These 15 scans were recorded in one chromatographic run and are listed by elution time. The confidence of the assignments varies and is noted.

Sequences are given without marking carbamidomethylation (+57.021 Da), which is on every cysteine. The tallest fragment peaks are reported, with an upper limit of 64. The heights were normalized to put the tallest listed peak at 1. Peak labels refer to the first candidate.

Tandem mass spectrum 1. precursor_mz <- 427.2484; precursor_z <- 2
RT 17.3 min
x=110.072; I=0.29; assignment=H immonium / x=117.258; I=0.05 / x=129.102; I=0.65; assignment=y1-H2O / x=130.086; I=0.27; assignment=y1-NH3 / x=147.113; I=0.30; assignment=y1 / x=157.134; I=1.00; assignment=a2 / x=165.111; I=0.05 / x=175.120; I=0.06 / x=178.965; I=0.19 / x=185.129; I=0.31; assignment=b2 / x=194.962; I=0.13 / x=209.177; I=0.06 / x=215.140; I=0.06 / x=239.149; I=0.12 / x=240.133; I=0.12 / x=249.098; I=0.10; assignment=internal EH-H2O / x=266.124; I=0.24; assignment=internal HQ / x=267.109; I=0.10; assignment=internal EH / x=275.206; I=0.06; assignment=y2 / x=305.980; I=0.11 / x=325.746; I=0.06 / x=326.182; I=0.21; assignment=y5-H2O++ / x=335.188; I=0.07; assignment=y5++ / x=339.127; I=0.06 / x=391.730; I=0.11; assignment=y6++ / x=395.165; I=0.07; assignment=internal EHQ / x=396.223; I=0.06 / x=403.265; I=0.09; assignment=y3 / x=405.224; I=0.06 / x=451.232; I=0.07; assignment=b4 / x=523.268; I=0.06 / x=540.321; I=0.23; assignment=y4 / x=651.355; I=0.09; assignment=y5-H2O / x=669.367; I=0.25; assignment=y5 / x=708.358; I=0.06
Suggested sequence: ALEHQKK, probability 99%
Monoisotopic mass: 852.4818 Da | Precursor mass error: +0.6 ppm | Bonds covered: 6 of 6 | From protein: Programmed cell death protein 10 (PDCD10, Q9BUL8) | Observed mass: 852.482 Da

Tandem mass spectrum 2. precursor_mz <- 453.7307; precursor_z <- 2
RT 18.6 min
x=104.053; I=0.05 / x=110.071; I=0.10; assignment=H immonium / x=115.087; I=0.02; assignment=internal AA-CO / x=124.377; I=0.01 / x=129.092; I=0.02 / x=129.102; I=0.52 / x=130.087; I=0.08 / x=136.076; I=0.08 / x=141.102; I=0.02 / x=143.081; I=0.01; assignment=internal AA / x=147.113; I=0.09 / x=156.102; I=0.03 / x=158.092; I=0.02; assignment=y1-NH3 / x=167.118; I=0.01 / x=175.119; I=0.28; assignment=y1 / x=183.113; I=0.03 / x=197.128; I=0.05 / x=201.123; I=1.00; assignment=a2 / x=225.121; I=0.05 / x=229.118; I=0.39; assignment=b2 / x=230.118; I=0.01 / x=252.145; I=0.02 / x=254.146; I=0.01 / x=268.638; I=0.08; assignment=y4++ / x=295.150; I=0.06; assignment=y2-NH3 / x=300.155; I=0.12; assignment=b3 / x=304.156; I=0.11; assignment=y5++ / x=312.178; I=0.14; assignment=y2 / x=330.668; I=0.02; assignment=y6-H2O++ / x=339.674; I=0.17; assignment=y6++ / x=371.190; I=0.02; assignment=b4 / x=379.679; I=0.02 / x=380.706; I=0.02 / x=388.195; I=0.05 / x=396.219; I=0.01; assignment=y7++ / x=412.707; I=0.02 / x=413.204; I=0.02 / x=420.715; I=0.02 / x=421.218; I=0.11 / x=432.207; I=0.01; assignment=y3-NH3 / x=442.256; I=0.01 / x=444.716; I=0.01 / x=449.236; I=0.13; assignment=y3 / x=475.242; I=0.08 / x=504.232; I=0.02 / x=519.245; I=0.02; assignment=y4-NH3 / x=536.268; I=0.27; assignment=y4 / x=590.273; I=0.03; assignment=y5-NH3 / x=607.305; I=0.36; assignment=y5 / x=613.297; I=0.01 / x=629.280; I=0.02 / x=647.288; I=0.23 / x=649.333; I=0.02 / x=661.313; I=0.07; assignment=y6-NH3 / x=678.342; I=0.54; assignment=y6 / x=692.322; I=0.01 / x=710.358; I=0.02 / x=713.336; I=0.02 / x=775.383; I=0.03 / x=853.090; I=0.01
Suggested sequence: DLAASHHR, probability 99%
Monoisotopic mass: 905.4468 Da | Precursor mass error: +0.1 ppm | Bonds covered: 7 of 7 | From protein: Nicotinamide/nicotinic acid mononucleotide adenylyltransferase 3 (NMNAT3, Q96T66) | Observed mass: 905.447 Da

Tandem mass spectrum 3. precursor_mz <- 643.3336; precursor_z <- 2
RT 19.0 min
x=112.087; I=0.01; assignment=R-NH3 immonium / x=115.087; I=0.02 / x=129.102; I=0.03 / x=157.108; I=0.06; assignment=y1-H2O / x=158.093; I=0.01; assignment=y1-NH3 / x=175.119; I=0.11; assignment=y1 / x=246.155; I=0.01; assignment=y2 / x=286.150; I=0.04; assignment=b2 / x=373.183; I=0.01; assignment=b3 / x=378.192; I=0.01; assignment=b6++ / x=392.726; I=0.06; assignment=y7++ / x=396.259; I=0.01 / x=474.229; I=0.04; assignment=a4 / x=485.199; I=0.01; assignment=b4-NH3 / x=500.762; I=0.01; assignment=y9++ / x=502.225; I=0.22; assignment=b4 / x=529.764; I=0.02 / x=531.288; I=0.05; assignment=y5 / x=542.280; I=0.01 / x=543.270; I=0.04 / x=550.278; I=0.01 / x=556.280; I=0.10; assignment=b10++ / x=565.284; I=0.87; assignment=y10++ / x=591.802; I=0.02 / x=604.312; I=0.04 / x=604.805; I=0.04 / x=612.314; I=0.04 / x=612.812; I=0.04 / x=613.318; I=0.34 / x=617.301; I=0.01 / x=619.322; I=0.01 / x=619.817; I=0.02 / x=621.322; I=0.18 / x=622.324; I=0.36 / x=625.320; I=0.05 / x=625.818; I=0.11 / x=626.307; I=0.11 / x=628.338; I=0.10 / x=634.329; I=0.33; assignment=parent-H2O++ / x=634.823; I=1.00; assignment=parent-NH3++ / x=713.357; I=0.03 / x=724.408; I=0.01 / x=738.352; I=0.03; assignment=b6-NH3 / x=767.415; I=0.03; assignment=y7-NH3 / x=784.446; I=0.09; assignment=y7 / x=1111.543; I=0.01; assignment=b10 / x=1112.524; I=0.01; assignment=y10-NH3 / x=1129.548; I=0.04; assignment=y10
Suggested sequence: RESEPRPTSAR, probability 99%
Monoisotopic mass: 1284.6535 Da | Precursor mass error: -0.6 ppm | Bonds covered: 7 of 10 | From protein: Enoyl-CoA hydratase domain-containing protein 3, mitochondrial (ECHDC3, Q96DC8) | Observed mass: 1284.653 Da

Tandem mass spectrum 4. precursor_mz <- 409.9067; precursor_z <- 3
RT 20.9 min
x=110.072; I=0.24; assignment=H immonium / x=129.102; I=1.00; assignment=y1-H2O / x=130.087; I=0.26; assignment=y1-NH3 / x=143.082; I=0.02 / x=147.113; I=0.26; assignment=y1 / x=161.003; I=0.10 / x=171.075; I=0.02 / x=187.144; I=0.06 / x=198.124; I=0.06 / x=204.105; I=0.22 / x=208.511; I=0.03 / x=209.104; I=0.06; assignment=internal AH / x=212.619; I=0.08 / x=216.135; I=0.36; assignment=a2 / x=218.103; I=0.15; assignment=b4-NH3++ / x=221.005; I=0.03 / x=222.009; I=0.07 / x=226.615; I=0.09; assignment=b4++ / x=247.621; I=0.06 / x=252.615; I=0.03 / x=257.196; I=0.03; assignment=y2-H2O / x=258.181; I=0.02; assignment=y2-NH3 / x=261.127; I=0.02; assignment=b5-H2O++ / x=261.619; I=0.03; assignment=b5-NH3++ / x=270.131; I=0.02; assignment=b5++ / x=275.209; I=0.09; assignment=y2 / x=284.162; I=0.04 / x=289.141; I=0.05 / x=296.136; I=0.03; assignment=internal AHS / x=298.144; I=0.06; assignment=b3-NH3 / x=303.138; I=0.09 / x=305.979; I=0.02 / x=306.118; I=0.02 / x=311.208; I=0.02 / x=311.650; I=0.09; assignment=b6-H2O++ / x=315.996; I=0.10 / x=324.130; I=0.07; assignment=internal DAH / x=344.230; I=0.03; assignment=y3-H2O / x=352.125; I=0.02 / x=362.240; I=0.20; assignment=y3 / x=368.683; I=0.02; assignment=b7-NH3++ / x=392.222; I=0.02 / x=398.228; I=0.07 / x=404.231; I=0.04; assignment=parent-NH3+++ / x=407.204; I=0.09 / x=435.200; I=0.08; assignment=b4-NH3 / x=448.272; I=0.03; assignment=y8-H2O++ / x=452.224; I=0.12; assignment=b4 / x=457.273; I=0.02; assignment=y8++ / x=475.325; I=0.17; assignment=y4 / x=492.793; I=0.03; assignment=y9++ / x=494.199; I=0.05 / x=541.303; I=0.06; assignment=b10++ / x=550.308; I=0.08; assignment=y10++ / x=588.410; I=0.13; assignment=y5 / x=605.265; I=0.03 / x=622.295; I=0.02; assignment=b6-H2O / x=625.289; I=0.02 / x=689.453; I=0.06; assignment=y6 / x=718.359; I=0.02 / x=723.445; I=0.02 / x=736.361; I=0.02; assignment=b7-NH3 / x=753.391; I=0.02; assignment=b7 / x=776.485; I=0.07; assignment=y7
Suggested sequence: KDAHSTLLSKK, probability 99%
Monoisotopic mass: 1226.6983 Da | Precursor mass error: -0.0 ppm | Bonds covered: 10 of 10 | From protein: Protein NipSnap homolog 1 (NIPSNAP1, Q9BPW8) | Observed mass: 1226.698 Da

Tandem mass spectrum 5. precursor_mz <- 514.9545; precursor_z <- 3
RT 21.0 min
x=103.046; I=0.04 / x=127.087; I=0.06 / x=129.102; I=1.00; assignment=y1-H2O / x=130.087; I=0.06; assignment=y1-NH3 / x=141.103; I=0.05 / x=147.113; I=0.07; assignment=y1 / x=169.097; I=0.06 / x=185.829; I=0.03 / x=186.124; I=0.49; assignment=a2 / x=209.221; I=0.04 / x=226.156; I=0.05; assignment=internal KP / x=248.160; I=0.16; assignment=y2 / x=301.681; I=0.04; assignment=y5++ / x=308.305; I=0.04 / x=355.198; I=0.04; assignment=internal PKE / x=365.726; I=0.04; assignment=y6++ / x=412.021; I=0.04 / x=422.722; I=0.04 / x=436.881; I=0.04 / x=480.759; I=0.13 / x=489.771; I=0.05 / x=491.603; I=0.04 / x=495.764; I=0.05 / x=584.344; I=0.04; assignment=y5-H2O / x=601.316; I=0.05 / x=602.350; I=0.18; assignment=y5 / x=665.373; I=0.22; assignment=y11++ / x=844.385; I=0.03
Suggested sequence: NVKLNEDKPKETK, probability 99%
Monoisotopic mass: 1541.8413 Da | Precursor mass error: +0.2 ppm | Bonds covered: 5 of 12 | From protein: Peptidyl-prolyl cis-trans isomerase FKBP3 (FKBP3, Q00688) | Observed mass: 1541.842 Da

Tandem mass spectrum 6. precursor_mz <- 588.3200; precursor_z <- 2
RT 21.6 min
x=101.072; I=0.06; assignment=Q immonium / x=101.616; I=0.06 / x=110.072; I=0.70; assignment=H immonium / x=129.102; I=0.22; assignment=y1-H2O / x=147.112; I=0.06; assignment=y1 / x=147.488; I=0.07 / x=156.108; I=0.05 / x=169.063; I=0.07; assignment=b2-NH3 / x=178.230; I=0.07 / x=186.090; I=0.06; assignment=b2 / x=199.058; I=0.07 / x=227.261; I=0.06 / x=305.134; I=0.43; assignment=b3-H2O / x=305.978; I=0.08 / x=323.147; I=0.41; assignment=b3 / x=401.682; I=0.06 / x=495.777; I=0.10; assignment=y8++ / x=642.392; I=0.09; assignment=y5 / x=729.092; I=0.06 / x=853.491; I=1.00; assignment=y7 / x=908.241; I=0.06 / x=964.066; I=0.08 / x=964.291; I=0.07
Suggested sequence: GQHPNPLREK, probability 90%
Monoisotopic mass: 1174.6207 Da | Precursor mass error: +4.0 ppm | Bonds covered: 4 of 9 | From protein: Platelet-activating factor acetylhydrolase IB subunit alpha1 (PAFAH1B3, Q15102) | Observed mass: 1174.625 Da

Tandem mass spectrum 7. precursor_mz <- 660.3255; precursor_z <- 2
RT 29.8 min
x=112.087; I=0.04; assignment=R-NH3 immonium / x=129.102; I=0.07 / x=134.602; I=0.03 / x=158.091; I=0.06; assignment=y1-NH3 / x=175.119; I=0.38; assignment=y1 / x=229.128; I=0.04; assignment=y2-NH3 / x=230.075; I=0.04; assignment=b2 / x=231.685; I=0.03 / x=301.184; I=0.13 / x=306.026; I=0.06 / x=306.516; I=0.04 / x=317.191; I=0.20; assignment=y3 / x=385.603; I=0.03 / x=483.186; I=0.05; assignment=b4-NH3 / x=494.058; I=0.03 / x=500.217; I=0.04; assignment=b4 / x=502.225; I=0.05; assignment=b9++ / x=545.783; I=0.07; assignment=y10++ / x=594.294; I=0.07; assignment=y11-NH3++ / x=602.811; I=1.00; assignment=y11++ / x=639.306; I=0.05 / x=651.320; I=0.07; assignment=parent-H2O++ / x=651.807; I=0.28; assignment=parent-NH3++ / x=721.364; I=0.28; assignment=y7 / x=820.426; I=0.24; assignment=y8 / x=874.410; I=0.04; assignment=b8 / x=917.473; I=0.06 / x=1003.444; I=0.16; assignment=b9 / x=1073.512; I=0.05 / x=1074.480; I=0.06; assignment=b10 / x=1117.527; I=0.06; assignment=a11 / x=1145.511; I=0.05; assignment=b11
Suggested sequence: DNNRVGFAEAAR, probability 99%
Monoisotopic mass: 1318.6378 Da | Precursor mass error: -1.0 ppm | Bonds covered: 8 of 11 | From protein: Cathepsin D (CTSD, P07339) | Observed mass: 1318.636 Da

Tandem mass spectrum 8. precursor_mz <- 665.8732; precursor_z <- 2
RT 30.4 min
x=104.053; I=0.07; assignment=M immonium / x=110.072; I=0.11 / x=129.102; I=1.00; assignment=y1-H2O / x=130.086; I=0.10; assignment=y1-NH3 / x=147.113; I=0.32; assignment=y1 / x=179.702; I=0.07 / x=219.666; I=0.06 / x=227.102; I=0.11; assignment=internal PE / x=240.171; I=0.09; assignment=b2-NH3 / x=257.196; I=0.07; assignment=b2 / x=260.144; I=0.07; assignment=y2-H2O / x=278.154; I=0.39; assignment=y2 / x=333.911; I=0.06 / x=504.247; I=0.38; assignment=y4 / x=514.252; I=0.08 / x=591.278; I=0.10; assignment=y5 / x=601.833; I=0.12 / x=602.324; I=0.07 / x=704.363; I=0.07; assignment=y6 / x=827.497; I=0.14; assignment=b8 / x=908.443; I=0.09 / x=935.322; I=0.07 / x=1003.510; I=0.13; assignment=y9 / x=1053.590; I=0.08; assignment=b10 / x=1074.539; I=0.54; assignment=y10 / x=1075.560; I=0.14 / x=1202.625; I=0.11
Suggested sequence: KKAGLELSPEMK, probability 99%
Monoisotopic mass: 1329.7326 Da | Precursor mass error: -0.6 ppm | Bonds covered: 7 of 11 | From protein: Calbindin (CALB1, P05937) | Observed mass: 1329.732 Da

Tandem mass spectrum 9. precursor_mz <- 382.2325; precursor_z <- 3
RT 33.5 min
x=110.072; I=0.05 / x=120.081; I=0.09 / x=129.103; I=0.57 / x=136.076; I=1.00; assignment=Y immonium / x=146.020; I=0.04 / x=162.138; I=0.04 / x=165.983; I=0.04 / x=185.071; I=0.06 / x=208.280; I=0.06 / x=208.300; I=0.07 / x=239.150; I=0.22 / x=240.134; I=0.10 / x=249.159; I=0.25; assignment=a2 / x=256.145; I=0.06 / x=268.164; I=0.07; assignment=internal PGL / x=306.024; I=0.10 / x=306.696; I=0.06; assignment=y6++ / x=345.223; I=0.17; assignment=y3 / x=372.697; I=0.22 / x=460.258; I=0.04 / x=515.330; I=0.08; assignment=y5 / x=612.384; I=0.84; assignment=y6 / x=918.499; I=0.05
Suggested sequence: YIQKPGLLGR, probability 90%
Monoisotopic mass: 1143.6764 Da | Precursor mass error: -0.7 ppm | Bonds covered: 3 of 9 | From protein: Membrane progestin receptor alpha (PAQR7, Q86WK9) | Observed mass: 1143.676 Da

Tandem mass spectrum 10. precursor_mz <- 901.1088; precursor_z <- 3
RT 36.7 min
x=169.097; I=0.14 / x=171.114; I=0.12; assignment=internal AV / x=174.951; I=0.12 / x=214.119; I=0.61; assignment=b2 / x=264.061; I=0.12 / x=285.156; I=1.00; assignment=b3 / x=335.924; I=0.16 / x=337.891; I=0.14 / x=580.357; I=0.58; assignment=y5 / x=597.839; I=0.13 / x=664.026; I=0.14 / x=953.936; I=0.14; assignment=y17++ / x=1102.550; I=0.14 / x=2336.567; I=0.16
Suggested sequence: VNAVNPTVVM[Oxidation]TSM[Oxidation]GQATWSDPHKAK, probability 60%
Observed mass: 2700.305 Da

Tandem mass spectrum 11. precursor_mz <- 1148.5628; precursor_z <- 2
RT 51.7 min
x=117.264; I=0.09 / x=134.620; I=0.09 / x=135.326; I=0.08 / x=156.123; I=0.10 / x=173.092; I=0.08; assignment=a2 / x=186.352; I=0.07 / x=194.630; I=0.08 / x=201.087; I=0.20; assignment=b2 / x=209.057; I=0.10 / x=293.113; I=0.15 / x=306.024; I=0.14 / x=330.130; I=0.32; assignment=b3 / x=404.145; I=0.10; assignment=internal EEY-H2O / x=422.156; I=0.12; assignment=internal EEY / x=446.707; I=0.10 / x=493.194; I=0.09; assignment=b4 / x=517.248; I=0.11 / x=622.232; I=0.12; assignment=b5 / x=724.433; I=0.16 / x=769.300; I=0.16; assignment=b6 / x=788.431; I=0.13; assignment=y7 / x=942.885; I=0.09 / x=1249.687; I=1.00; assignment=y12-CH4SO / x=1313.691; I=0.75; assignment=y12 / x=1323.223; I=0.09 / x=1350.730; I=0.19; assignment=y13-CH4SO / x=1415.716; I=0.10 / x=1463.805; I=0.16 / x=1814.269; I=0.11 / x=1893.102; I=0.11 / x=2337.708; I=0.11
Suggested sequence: AEEYEFLTPVEEAPKGM[Oxidation]LAR, probability 90%
Monoisotopic mass: 2295.1093 Da | Precursor mass error: +0.8 ppm | Bonds covered: 7 of 19 | From protein: Rho GDP-dissociation inhibitor 1 (ARHGDIA, P52565) | Observed mass: 2295.111 Da

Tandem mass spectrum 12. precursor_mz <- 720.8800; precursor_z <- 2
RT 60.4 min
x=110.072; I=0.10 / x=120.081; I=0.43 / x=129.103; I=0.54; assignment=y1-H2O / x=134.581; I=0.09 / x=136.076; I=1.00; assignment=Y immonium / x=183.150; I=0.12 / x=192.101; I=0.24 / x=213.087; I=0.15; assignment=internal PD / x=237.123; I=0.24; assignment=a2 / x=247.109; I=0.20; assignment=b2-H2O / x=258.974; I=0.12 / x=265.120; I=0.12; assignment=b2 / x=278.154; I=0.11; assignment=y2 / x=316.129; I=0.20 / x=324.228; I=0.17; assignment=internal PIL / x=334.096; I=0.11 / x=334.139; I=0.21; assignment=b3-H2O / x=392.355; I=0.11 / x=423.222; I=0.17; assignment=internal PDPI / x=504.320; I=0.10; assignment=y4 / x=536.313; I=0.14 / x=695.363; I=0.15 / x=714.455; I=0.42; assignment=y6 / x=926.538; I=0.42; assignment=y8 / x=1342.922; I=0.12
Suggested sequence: YTSYPDPILLMK, probability 90%
Monoisotopic mass: 1439.7370 Da | Precursor mass error: +5.8 ppm | Bonds covered: 5 of 11 | From protein: Tumor necrosis factor ligand superfamily member 10 (TNFSF10, P50591) | Observed mass: 1439.745 Da

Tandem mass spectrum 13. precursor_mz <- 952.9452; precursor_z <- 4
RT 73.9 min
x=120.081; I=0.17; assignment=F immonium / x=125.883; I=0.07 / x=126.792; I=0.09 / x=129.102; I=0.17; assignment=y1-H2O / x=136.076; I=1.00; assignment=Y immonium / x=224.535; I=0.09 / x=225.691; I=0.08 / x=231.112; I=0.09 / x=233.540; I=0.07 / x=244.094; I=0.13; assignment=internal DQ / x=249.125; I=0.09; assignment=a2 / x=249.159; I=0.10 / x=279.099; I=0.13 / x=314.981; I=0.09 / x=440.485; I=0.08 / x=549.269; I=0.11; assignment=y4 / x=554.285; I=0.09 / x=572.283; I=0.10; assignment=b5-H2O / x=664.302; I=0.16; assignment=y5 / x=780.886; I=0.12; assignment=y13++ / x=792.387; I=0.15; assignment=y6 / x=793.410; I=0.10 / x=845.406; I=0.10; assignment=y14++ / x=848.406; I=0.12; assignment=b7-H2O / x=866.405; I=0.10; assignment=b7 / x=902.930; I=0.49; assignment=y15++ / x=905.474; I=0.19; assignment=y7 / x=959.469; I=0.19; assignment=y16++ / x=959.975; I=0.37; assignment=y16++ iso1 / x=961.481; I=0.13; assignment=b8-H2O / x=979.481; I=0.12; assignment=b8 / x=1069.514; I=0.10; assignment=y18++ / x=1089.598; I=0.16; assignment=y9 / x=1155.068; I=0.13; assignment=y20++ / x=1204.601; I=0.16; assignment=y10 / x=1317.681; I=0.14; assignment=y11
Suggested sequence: EFNKAFELYDQDGNGYIDENELDALLKDLCEK, probability 90%
Monoisotopic mass: 3807.7462 Da | Precursor mass error: +1.5 ppm | Bonds covered: 15 of 31 | From protein: Calbindin (CALB1, P05937) | Observed mass: 3807.752 Da

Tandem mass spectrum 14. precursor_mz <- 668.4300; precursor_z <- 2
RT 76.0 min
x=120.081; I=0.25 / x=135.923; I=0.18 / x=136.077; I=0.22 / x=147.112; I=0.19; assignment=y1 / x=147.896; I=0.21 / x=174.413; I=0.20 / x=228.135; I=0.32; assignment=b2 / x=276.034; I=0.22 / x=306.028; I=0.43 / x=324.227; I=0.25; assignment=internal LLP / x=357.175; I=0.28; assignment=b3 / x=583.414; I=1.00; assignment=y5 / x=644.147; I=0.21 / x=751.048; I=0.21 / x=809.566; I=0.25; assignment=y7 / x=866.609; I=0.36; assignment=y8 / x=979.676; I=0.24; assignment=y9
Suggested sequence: LNELGLLPLLLK, probability 90%
Monoisotopic mass: 1334.8537 Da | Precursor mass error: -6.2 ppm | Bonds covered: 6 of 11 | From protein: Single-strand selective monofunctional uracil DNA glycosylase (SMUG1, Q53HV7) | Observed mass: 1334.845 Da

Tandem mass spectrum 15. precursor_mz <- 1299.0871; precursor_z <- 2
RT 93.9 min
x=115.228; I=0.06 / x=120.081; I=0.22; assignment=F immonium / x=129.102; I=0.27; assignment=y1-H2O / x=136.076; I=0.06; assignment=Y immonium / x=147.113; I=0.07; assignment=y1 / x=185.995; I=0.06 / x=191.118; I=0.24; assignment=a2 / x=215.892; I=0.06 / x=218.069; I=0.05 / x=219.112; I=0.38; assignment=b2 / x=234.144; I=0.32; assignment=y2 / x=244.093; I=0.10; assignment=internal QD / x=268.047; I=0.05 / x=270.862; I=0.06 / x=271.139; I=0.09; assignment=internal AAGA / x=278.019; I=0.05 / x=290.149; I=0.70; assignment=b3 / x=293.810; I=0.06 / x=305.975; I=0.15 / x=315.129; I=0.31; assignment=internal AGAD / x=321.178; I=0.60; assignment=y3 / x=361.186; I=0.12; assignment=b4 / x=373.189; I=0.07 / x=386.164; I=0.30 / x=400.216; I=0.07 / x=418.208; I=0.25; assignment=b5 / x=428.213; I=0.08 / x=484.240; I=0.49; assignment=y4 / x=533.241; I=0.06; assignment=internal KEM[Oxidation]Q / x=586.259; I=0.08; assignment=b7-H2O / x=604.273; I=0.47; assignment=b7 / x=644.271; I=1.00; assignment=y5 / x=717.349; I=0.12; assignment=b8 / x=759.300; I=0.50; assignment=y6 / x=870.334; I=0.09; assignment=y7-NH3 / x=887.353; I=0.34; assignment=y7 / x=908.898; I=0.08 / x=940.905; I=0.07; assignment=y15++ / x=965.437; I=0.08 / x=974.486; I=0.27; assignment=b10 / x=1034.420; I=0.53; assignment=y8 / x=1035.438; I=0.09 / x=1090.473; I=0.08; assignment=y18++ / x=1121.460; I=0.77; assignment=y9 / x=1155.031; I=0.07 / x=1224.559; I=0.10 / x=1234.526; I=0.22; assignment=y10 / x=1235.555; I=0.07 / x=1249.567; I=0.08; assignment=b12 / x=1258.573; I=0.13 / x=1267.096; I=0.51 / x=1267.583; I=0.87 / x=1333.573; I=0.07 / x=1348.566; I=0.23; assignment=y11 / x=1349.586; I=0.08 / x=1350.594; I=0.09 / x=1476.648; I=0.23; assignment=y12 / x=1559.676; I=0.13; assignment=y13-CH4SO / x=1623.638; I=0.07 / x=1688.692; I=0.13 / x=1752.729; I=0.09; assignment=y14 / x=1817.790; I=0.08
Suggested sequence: AFAAGADIKEM[Oxidation]QNLSFQDCYSSK, probability 99%
Monoisotopic mass: 2596.1574 Da | Precursor mass error: +0.9 ppm | Bonds covered: 20 of 22 | From protein: Enoyl-CoA hydratase, mitochondrial (ECHS1, P30084) | Observed mass: 2596.160 Da

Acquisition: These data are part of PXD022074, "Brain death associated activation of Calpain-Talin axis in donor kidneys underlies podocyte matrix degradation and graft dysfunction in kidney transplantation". Taxonomy: Homo sapiens. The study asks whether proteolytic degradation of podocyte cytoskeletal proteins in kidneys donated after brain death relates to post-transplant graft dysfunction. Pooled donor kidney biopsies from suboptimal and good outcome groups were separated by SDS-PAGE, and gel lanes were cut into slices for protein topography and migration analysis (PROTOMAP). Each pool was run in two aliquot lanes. The sample: run type: fraction series; material: kidney cortex biopsy, pooled; fraction: gel slice 18. Protease: trypsin. Instrument for these spectra: Q Exactive HF.